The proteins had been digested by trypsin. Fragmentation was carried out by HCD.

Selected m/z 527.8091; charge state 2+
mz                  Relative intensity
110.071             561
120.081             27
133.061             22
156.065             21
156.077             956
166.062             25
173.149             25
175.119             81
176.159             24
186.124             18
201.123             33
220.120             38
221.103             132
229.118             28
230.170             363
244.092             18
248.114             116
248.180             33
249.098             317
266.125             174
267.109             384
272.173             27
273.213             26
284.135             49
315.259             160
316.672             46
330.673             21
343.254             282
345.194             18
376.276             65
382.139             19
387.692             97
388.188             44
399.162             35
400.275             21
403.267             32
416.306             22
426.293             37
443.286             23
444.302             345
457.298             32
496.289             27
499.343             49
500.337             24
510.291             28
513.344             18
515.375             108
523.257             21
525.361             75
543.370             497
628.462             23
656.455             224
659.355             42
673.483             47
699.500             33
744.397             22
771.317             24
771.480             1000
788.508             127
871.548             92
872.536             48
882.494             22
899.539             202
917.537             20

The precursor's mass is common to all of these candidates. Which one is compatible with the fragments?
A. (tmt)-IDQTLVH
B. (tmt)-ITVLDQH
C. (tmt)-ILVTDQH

B
The b and y ion matches total 3 for A, 9 for B and 7 for C.

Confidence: firm
Assignments: 156.077 = y1 +H | 284.135 = y2 +Q | 399.162 = y3 +D | 343.254 = b1 +(tmt)-I | 444.302 = b2 +T | 543.370 = b3 +V | 656.455 = b4 +L | 771.480 = b5 +D | 899.539 = b6 +Q | 266.125 = y2-H2O | 267.109 = y2-NH3 | 382.139 = y3-NH3 | 248.114 = y4-NH3++ | 426.293 = b2-H2O | 525.361 = b3-H2O | 315.259 = a1 | 416.306 = a2 | 515.375 = a3 | 628.462 = a4 | 871.548 = a6 | 201.123 = int. TV | 229.118 = int. LD | 244.092 = int. DQ | 110.071 = imm. H | 230.170 = cleaved tag